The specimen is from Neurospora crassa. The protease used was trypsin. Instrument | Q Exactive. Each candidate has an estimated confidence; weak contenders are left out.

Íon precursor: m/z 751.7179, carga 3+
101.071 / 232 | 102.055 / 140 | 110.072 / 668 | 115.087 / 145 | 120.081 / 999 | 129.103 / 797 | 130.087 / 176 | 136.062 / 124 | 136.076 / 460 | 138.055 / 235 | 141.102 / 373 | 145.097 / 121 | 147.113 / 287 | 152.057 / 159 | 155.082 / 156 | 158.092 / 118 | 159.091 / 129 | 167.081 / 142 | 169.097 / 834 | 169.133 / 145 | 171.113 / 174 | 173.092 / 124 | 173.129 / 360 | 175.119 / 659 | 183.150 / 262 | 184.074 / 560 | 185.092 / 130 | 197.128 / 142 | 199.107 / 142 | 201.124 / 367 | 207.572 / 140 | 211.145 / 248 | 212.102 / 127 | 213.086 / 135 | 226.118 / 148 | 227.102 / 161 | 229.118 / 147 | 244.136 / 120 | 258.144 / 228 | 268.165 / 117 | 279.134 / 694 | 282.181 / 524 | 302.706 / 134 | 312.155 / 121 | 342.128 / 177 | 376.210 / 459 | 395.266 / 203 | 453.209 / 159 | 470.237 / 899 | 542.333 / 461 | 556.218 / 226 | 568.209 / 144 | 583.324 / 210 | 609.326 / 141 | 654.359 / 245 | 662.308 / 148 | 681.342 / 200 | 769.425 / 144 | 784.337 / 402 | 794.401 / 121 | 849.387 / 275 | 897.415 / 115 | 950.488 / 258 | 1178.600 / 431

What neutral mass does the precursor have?
2252.132 Da, from (m/z − 1.00728) × 3.

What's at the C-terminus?
Arginine, written R.

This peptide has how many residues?
20 residues.

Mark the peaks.
y1: 175.119
y4: 568.209
y7: 849.387
b2: 211.145
b3: 282.181
b4: 395.266
b9: 950.488
b11: 1178.600
y1-NH3: 158.092
y2-H3PO4: 244.136
y4-H3PO4: 470.237
y5-H3PO4: 583.324
y6-H3PO4: 654.359
y7-H3PO4^2: 376.210
a2: 183.150
int PVD: 312.155
immonium E: 102.055

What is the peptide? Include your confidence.
LPALPVDEDLDILPALPES(ph)R, very high, 99%

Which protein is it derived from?
Involucrin repeat protein (NCU02793, V5IRA6), residues 3361 to 3380.

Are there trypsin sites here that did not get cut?
No site was missed.

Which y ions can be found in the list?
y1, y4 and y7.

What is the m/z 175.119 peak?
m/z 175.119, ion y1, the last residue (R), charge 1+.